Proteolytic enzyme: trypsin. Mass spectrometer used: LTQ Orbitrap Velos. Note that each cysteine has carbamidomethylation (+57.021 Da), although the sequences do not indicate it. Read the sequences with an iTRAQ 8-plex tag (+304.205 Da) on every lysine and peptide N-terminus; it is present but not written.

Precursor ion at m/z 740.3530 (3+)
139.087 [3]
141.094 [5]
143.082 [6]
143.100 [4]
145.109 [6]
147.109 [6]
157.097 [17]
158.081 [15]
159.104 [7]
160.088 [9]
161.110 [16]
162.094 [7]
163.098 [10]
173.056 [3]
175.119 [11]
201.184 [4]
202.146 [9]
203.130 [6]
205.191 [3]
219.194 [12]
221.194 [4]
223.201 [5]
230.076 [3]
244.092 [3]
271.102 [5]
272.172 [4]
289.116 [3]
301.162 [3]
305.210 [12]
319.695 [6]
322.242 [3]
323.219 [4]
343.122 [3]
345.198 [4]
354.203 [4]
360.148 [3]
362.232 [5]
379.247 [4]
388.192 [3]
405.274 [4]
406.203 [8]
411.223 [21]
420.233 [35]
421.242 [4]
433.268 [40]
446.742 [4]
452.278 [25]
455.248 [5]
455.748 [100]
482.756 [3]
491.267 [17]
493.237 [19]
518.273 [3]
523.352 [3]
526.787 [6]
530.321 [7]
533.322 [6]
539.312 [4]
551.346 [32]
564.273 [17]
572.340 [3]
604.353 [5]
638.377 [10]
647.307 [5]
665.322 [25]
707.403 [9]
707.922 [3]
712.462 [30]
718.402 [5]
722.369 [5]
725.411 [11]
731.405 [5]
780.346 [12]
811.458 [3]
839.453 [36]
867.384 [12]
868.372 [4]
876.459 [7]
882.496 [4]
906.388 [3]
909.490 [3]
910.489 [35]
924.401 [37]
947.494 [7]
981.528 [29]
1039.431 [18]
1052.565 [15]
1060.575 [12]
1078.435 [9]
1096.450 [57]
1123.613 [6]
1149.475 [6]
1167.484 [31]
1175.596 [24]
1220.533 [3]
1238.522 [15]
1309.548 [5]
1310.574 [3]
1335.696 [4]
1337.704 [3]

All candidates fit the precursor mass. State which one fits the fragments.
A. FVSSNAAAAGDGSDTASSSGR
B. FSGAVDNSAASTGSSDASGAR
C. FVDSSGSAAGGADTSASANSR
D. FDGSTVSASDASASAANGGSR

A

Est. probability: 99%
Fragment annotation: 1096.450 = y12; 924.401 = y10; 839.453 = b5; 910.489 = b6; 551.346 = b2; 1167.484 = y13; 981.528 = b7; 665.322 = y7; 452.278 = b1; 493.237 = y5; 1039.431 = y11; 564.273 = y6; 1052.565 = b8; 1238.522 = y14; 780.346 = y8; 867.384 = y9; 305.210 = tag ion; 725.411 = b4; 175.119 = y1; 638.377 = b3; 1078.435 = y12-H2O; 160.088 = y3 2+; 707.403 = b4-H2O; 406.203 = y4; 143.082 = int(AA); 1149.475 = y13-H2O; 1123.613 = b9; 1309.548 = y15; 271.102 = int(SSN-H2O); 647.307 = y7-H2O; 882.496 = a6; 230.076 = int(GDG); 523.352 = a2; 289.116 = int(SSN); 244.092 = int(AGD); 388.192 = y4-H2O; 173.056 = int(GD); 906.388 = y10-H2O; 301.162 = y3-H2O; 360.148 = int(SSNA); 811.458 = a5